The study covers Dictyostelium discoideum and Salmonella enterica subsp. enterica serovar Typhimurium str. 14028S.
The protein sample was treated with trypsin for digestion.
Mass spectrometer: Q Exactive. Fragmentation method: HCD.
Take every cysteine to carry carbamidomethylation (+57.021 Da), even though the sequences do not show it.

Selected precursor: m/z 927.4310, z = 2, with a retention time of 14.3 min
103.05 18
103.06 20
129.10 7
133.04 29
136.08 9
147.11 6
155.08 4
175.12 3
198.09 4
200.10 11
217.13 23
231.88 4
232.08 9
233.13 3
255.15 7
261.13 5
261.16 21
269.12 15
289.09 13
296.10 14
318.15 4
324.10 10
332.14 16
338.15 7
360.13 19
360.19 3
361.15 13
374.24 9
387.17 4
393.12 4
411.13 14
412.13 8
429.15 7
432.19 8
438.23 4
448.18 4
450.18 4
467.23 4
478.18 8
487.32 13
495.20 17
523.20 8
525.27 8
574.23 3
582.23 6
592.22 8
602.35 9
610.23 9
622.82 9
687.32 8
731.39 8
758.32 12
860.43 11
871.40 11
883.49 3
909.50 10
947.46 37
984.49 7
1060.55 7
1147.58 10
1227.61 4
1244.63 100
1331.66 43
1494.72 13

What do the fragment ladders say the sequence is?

The neutral mass of the precursor (m/z 927.4310, 2+) is 1852.847 Da.

y series | from C-terminus | start H2O + H+ (19.018):
y1 147.11: +128.09 = K
y2 261.16: +114.05 = N
y3 374.24: +113.08 = L/I
y4 487.32: +113.08 = L/I
y5 602.35: +115.03 = D
y6 731.39: +129.04 = E
y7 860.43: +129.04 = E
y8 947.46: +87.03 = S
y9 1060.55: +113.09 = L/I
y10 1147.58: +87.03 = S
y11 1244.63: +97.05 = P
y12 1331.66: +87.03 = S
y13 1494.72: +163.06 = Y
MH+ minus the last y ion: 359.13 = a gap, not read here

b ladder from the N-terminus, baseline proton = 1.007:
b 200.10: +199.09 = possibly A + Q (order not shown)
b 360.13: +160.03 = C(+57.02)
b 523.20: +163.07 = Y
b 610.23: +87.03 = S

These steps get as far as [gap 199.09]CYSPSLSEEDLLNK, leaving the gaps open. Any L could be I.

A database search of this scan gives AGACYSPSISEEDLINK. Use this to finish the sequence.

199.09: AGA, 199.096 by calculation
Its calculated mass is 1852.851 Da, and the precursor gives 1852.847.

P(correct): 0.99
Explained peaks:
ion	m/z
y1-H2O+	129.10
immonium C(cam)	133.04
immonium Y	136.08
y1+	147.11
b3+	200.10
internal-AC	232.08
y2+	261.16
internal-GAC	289.09
internal-CY-CO	296.10
internal-CY	324.10
a4+	332.14
b4+	360.13
y3+	374.24
internal-CYS-H2O	393.12
internal-CYS	411.13
y4+	487.32
a5+	495.20
b5+	523.20
a6+	582.23
b6-H2O+	592.22
y5+	602.35
b6+	610.23
y11++	622.82
y6+	731.39
y7+	860.43
y8+	947.46
y9+	1060.55
y10+	1147.58
y11-NH3+	1227.61
y11+	1244.63
y12+	1331.66
y13+	1494.72